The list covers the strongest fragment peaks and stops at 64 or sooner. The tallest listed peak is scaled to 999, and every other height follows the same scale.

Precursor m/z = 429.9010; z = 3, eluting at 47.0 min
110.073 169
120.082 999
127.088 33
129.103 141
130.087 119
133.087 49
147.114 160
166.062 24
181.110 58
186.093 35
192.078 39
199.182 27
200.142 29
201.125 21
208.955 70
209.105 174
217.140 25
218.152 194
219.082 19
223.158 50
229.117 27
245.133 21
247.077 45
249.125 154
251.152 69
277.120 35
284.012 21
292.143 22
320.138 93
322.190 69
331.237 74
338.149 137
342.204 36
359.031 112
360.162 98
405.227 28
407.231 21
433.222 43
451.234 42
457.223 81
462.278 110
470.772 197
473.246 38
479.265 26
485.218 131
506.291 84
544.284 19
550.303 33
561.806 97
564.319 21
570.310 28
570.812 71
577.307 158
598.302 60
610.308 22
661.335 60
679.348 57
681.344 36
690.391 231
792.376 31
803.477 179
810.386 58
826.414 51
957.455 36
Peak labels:
110.073	imm(H)
120.082	imm(F)
129.103	y1-H2O
130.087	y1-NH3
147.114	y1
181.110	internal AH-CO
200.142	y2-H2O
201.125	y2-NH3
209.105	internal AH
217.140	internal ML-CO
218.152	y2
219.082	internal DM-CO
223.158	internal HI-CO
245.133	internal ML
247.077	internal DM
249.125	a2
251.152	internal HI
277.120	b2
320.138	internal EAH-H2O
322.190	internal AHI
331.237	y3
338.149	internal EAH
342.204	internal IID
360.162	internal IDM
451.234	internal EAHI
457.223	a4
462.278	y4
470.772	y8²⁺
473.246	internal IIDM
479.265	internal HIID
485.218	b4
506.291	y9²⁺
561.806	y10-H2O²⁺
570.310	a5
570.812	y10²⁺
577.307	y5
598.302	b5
690.391	y6
803.477	y7
826.414	b7
957.455	b8
Proposed sequence: FEAHIIDMLAK (confidence 99%)
PTMs: none | Formula: C59H94N14O16S | Calculated mass: 1286.6693 Da | Explained intensity: 84% | Backbone bonds with an ion: 10 of 10 | From protein: CMP-N-acetylneuraminate-beta-galactosamide-alpha-2,3-sialyltransferase 2 (ST3GAL2, Q16842) | Measured neutral mass: 1286.681 Da | Residues the ladder does not order: none

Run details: The sample under study is from Homo sapiens. Fragmentation: HCD.